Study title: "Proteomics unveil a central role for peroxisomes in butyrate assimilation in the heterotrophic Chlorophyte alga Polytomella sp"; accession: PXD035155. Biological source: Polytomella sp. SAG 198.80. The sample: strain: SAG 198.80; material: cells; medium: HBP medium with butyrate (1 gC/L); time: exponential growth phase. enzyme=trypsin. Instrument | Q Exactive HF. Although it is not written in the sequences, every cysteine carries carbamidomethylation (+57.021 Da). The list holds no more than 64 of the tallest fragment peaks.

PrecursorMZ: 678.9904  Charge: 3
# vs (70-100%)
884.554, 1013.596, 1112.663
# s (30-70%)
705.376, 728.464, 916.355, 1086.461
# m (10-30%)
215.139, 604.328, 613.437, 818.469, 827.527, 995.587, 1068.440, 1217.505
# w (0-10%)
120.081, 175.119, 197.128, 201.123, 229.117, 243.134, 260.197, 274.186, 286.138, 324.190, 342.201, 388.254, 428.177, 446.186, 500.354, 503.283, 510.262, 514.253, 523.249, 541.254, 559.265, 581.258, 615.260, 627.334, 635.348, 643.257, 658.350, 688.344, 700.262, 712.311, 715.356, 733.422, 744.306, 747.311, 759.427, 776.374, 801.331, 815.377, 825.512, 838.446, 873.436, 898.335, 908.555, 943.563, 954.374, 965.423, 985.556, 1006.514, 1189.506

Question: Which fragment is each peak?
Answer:
| m/z | ion |
|---|---|
| 1086.461 | b10 |
| 705.376 | y7 |
| 916.355 | b8 |
| 1217.505 | b11 |
| 818.469 | y8 |
| 604.328 | y6 |
| 1068.440 | b10-H2O |
| 1189.506 | a11 |
| 1006.514 | y10 |
| 503.283 | y5 |
| 744.306 | b6 |
| 388.254 | y4 |
| 898.335 | b8-H2O |
| 643.257 | b5 |
| 801.331 | b7 |
| 120.081 | F immonium |
| 286.138 | int. GDI |
| 260.197 | y2 |
| 688.344 | y7-NH3 |

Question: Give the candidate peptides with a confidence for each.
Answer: DGWFHTGDIGMITTDGALK [99%]

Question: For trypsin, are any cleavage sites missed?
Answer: Zero missed sites.

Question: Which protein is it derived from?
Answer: Long-chain-fatty-acid--CoA ligase (PPAR00522_LOCUS1212, A0A7S0UJY6, Polytomella parva), residues 497 to 515.

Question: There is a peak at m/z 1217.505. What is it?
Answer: The ion at m/z 1217.505 is b11, corresponding to the first 11 residues (DGWFHTGDIGM), charge 1+.